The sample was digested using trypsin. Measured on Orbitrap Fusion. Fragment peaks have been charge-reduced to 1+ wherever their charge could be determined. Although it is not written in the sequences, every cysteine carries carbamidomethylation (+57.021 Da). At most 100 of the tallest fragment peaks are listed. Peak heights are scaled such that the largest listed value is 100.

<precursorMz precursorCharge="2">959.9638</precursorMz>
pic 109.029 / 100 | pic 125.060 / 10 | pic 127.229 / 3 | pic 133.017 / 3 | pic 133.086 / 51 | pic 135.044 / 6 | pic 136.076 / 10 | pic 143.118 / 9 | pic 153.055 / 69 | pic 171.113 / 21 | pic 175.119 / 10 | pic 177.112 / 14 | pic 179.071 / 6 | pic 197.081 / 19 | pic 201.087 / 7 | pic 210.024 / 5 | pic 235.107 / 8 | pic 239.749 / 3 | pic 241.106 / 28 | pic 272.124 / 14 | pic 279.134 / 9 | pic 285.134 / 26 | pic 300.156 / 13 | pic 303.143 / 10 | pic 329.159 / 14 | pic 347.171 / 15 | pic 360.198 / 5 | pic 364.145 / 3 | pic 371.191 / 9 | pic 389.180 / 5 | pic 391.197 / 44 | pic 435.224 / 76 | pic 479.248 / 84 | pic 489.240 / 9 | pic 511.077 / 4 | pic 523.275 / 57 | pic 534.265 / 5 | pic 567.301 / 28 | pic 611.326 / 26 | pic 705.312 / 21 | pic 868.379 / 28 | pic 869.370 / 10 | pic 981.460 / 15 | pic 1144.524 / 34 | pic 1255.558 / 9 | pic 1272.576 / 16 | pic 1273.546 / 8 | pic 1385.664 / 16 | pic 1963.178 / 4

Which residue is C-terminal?
Arginine, written R.

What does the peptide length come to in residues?
16 residues in total.

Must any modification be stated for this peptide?
No, there is none to report.

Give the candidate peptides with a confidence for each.
VAEAYLQYLYSEEGQR (very high)

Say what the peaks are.
175.12	y1
360.20	y3
489.24	y4
705.31	y6
868.38	y7
981.46	y8
1144.52	y9
1272.58	y10
1385.66	y11
171.11	b2
300.16	b3
371.19	b4
1255.56	y10-NH3
143.12	a2
272.12	int AEA
136.08	imm(Y)